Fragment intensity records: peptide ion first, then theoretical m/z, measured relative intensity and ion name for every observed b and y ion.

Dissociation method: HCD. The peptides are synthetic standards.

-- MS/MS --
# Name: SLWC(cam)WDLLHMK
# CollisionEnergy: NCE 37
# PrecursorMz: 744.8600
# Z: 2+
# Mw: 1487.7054
1288.597  15 <y9>
1102.517  50 <y8>
942.487  55 <y7>
756.407  39 <y6>
733.313  2 <b5>
641.380  35 <y5>
551.762  1 <y8 2+>
547.233  10 <b4>
528.296  32 <y4>
415.212  100 <y3>
387.203  17 <b3>
278.153  30 <y2>
201.123  23 <b2>
147.113  11 <y1>

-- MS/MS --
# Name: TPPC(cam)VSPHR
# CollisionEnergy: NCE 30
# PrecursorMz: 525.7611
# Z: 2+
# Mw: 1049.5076
949.467  1 <y8>
876.403  1 <b8>
852.414  100 <y7>
755.362  11 <y6>
595.331  10 <y5>
496.263  13 <y4>
475.237  98 <y8 2+>
456.191  1 <b4>
426.711  40 <y7 2+>
409.231  5 <y3>
378.185  1 <y6 2+>
199.108  22 <b2>
175.119  8 <y1>

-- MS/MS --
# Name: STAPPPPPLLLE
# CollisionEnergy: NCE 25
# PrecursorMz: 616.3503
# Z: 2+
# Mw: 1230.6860
1084.640  14 <b11>
972.576  74 <y9>
971.556  95 <b10>
875.524  31 <y8>
858.472  46 <b9>
778.471  37 <y7>
681.418  43 <y6>
551.282  21 <b6>
454.230  13 <b5>
374.229  9 <y3>
357.177  11 <b4>
261.145  100 <y2>
260.124  11 <b3>
189.087  7 <b2>
148.060  47 <y1>

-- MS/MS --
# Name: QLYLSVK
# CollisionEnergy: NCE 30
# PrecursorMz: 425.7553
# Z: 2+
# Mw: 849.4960
722.445  9 <y6>
704.398  2 <b6>
609.361  80 <y5>
446.297  66 <y4>
405.213  3 <b3>
361.726  1 <y6 2+>
333.213  100 <y3>
305.184  18 <y5 2+>
246.181  23 <y2>
242.150  6 <b2>
147.113  62 <y1>

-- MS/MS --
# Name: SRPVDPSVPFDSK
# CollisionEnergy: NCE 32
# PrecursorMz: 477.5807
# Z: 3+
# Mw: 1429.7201
838.442  9 <b8>
779.393  2 <y7>
739.373  40 <b7>
692.361  26 <y6>
652.341  3 <b6>
594.301  23 <y11 2+>
593.293  100 <y5>
555.289  78 <b5>
496.240  18 <y4>
468.251  1 <b9 2+>
440.262  8 <b4>
438.727  1 <y8 2+>
349.172  17 <y3>
326.674  4 <b6 2+>
297.150  28 <y5 2+>
278.148  2 <b5 2+>
244.140  6 <b2>
234.145  32 <y2>
147.113  8 <y1>

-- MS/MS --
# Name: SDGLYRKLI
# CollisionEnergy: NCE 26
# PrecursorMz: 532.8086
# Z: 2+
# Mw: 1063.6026
977.578  2 <y8>
933.515  7 <b8>
862.551  23 <y7>
820.431  24 <b7>
805.529  3 <y6>
692.445  32 <y5>
692.336  3 <b6>
529.382  9 <y4>
489.293  15 <y8 2+>
467.261  76 <b8 2+>
431.779  100 <y7 2+>
410.719  3 <b7 2+>
403.268  6 <y6 2+>
373.281  3 <y3>
373.172  7 <b4>
346.726  2 <y5 2+>
260.088  18 <b3>
245.186  11 <y2>
203.066  14 <b2>
132.102  5 <y1>